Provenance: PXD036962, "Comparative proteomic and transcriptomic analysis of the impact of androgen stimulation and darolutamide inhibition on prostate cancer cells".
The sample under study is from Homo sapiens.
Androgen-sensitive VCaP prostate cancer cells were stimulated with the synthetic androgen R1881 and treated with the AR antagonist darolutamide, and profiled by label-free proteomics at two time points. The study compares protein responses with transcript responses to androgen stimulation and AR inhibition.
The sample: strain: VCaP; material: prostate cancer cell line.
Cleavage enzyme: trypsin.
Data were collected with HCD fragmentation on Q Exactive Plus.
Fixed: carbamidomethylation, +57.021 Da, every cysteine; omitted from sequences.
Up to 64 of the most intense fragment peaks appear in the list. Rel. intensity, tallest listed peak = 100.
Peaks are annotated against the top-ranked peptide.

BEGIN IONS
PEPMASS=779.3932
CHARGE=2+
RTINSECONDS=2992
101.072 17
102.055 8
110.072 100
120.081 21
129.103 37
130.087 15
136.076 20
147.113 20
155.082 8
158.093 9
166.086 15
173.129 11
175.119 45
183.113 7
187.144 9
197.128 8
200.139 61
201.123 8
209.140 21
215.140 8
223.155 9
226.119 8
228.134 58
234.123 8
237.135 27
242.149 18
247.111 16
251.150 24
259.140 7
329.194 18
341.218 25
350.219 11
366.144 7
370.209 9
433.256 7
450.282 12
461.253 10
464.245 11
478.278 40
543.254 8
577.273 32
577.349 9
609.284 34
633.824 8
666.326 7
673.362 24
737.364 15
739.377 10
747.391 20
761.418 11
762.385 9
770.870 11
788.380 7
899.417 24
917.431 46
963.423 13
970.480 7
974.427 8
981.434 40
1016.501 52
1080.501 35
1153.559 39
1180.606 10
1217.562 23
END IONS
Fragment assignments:
| m/z | ion |
|---|---|
| 175.119 | y1 +R |
| 737.364 | y7 |
| 981.434 | y9 +T[Formyl]D |
| 1080.501 | y10 +V |
| 1217.562 | y11 +H |
| 609.284 | y11 2+ |
| 228.134 | b2 +NL |
| 341.218 | b3 +L |
| 478.278 | b4 +H |
| 577.349 | b5 +V |
| 158.093 | y1-NH3 |
| 259.140 | y2-NH3 |
| 673.362 | y7-CH4SO |
| 917.431 | y9-CH4SO |
| 963.423 | y9-H2O |
| 1016.501 | y10-CH4SO |
| 1153.559 | y11-CH4SO |
| 461.253 | b4-NH3 |
| 200.139 | a2 |
| 450.282 | a4 |
| 747.391 | prec-CH4SO 2+ |
| 770.870 | prec-NH3 2+ |
| 209.140 | internal-HV-CO |
| 223.155 | internal-LH-CO |
| 237.135 | internal-HV |
| 251.150 | internal-LH |
| 350.219 | internal-LHV |
| 110.072 | imm(H) |
Putative peptide: NLLHVT[Formyl]DTGVGM[Oxidation]TR (0.40)